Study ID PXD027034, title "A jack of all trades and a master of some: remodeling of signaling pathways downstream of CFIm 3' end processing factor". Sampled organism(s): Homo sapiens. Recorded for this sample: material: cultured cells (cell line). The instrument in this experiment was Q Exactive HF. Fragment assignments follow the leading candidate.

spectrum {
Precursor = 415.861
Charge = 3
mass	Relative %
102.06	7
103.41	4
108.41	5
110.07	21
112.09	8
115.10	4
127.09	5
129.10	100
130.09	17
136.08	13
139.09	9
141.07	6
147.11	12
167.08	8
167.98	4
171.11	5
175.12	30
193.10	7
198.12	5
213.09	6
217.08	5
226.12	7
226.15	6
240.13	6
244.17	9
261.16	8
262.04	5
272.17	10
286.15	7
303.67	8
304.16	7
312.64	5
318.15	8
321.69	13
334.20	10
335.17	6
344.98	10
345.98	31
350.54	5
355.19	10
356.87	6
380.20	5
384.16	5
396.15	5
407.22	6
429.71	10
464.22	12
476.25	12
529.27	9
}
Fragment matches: nothing assigned
Top hit: unknown